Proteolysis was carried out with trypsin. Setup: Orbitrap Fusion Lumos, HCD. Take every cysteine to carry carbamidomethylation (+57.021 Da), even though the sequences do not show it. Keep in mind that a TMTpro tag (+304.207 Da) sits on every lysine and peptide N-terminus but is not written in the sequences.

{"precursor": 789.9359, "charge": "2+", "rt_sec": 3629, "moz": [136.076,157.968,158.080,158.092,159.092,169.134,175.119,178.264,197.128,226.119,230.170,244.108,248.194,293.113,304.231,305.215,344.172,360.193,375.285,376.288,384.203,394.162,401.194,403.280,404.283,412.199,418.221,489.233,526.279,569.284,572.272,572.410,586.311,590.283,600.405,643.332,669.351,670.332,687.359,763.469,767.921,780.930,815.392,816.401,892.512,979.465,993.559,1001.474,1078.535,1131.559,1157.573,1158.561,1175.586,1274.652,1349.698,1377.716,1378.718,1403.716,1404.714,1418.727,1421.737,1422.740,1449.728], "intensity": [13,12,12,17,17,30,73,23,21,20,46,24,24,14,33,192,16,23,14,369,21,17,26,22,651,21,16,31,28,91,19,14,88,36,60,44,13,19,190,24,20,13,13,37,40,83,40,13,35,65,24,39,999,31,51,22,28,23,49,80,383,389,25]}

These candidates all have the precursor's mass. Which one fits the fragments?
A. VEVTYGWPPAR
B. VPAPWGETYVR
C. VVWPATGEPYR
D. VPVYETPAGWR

D fits best. b and y ions matched: 3 for A, 4 for B, 3 for C and 13 for D.

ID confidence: 99%
Ion assignments:
imm Y: 136.076
y1-NH3: 158.092
imm W: 159.092
int PV-CO: 169.134
y1: 175.119
int PV: 197.128
int PAG: 226.119
int GW: 244.108
int YE: 293.113
tag ion: 305.215
y2-NH3: 344.172
int PVY: 360.193
a1: 376.288
int YET: 394.162
y3-NH3: 401.194
b1: 404.283
int PAGW: 412.199
y3: 418.221
int PVYE: 489.233
y5-NH3: 569.284
a3: 572.410
y5: 586.311
int PVYET: 590.283
b3: 600.405
y6-H2O: 669.351
y6-NH3: 670.332
y6: 687.359
b4: 763.469
parent-H2O^2+: 780.930
y7: 816.401
b5: 892.512
y8: 979.465
b6: 993.559
y9: 1078.535
y10-H2O: 1157.573
y10-NH3: 1158.561
y10: 1175.586